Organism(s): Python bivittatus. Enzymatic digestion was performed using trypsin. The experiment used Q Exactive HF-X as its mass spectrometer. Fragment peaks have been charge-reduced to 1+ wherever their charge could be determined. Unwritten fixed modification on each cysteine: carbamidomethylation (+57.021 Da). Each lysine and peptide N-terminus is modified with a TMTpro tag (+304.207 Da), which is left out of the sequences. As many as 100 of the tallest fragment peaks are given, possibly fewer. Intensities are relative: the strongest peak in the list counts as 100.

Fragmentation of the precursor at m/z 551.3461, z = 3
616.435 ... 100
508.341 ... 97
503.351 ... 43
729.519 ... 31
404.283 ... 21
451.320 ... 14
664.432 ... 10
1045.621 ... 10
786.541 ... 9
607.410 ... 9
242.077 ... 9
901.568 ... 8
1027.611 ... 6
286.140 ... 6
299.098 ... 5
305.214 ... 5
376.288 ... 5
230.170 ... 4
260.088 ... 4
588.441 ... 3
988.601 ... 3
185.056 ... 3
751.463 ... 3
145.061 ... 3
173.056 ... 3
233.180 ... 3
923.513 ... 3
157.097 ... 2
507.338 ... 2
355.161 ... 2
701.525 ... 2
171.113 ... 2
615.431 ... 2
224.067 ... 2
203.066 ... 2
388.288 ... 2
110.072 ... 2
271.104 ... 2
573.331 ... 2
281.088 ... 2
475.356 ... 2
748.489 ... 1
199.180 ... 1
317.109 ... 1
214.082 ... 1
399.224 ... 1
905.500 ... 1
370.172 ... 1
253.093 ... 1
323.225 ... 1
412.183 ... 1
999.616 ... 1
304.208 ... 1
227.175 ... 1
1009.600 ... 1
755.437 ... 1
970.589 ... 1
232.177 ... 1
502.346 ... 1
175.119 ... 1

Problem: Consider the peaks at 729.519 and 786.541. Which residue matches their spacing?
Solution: A residue mass of 57.021, that of glycine (G), matches the observed gap of 57.022.

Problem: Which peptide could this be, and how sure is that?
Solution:
- VLVLGDSGVGK | 95%
- VVLLGDSGVGK | 5%

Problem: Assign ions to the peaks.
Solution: 451.320 [y1]; 508.341 [y2]; 607.410 [y3]; 304.208 [y3^2]; 664.432 [y4]; 751.463 [y5]; 923.513 [y7]; 404.283 [b1]; 616.435 [b3]; 729.519 [b4]; 786.541 [b5]; 901.568 [b6]; 988.601 [b7]; 1045.621 [b8]; 905.500 [y7-H2O]; 970.589 [b7-H2O]; 1027.611 [b8-H2O]; 376.288 [a1]; 588.441 [a3]; 701.525 [a4]; 145.061 [internal SG]; 157.097 [internal GV]; 171.113 [internal LG]; 173.056 [internal GD]; 185.056 [internal DS-H2O]; 203.066 [internal DS]; 242.077 [internal GDS-H2O]; 260.088 [internal GDS]; 286.140 [internal LGD]; 317.109 [internal GDSG]; 305.214 [whole tag]

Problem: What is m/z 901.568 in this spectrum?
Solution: You are looking at b6 at m/z 901.568, which corresponds to the first 6 residues (VLVLGD), charge 1+.

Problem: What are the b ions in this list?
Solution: b1, b3, b4, b5, b6, b7 and b8.

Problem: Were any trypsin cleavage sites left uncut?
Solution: It has none.

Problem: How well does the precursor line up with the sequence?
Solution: Using the theoretical m/z of 551.3461, one obtains an error of 0.0 ppm.